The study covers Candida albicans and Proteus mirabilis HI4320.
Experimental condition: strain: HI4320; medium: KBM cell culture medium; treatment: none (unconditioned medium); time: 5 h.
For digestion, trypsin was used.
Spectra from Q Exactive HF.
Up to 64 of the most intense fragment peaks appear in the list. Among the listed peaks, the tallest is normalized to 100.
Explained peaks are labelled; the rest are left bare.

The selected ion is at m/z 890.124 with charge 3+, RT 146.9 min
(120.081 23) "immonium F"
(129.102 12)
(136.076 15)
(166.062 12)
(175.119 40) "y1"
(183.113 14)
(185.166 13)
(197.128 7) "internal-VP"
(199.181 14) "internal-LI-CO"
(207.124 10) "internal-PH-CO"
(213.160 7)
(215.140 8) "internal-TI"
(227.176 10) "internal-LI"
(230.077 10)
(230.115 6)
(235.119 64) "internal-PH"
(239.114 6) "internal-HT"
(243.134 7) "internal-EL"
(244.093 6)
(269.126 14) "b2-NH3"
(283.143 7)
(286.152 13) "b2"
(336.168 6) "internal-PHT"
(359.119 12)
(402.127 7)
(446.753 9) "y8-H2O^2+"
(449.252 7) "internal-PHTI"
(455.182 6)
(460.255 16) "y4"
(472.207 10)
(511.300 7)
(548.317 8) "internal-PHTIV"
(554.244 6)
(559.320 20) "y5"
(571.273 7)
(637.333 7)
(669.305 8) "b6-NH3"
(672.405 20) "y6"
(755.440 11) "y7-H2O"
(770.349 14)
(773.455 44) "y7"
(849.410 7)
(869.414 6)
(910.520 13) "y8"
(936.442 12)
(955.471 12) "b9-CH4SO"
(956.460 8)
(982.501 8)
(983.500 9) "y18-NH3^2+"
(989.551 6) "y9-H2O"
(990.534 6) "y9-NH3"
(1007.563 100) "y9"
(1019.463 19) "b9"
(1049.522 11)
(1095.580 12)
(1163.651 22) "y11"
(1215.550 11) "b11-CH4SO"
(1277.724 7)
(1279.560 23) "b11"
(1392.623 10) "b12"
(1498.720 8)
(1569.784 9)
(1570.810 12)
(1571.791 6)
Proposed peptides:
1. ERPGVM(ox)FADMELIGVPHTIVIGDR | 98%
Theoretical neutral mass: 2667.3513 Da
Explained intensity: 68%
Protein match: Proline--tRNA ligase (proS, B4F249)
Residues: 514-537
Precursor neutral mass: 2667.350 Da
Order not shown by the fragments: E1-R2, P3-D9, M10-E11, G14-V15, I21-D23
Likely co-fragmented peptide: VLDNEIILVTC(cam)GSAFK, charge 2, m/z 889.97; its peaks: 213.16: b2 | 571.27: b5 | 770.35: y7 | 869.41: y8 | 982.50: y9